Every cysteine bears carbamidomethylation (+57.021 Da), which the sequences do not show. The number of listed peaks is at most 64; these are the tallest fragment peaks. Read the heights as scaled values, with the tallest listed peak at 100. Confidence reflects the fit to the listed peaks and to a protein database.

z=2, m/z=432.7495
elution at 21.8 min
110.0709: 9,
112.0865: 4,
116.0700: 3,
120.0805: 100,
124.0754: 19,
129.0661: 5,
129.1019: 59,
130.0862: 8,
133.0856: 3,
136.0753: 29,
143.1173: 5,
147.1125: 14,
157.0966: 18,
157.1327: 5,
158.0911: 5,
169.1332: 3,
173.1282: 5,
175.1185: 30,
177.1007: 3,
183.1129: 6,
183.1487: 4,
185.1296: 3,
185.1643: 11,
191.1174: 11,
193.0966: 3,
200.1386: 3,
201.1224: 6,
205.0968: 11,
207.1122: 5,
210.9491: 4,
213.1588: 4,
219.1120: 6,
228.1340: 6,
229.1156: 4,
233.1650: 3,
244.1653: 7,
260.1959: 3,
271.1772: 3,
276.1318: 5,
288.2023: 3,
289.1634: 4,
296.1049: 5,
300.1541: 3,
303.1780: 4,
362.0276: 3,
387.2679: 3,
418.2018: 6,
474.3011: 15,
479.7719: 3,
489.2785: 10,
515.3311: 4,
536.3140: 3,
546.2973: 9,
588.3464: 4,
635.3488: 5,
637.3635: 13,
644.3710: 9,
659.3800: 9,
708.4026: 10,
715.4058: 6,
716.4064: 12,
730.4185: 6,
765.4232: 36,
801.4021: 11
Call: VGAYSVIR
Confidence: confident
Mods: none; Error: -2.4 ppm; Order taken from the database: none
Ions assigned: y1 +R at 175.12 | y2 +I at 288.20 | y3 +V at 387.27 | y4 +S at 474.30 | y5 +Y at 637.36 | y6 +A at 708.40 | y7 +G at 765.42 | b2 +VG at 157.10 | b3 +A at 228.13 | y1-NH3 at 158.09 | y2-NH3 at 271.18 | a2 at 129.10 | a3 at 200.14 | Imm-R-NH3 at 112.09 | Imm-Y at 136.08
Probable second peptide in the scan: KVIDLALKENR, 3+, precursor 433.60. Ions: y2 at 289.16 | y3 at 418.20 | y4 at 546.30 | y5 at 659.38 | y6 at 730.42

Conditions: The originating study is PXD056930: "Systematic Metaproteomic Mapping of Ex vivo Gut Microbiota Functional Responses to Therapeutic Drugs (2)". Experimental condition: organism: human gut metagenome; material: feces (ex vivo cultured gut microbiota). The proteins had been digested by trypsin. Acquired on Orbitrap Exploris 480 with HCD.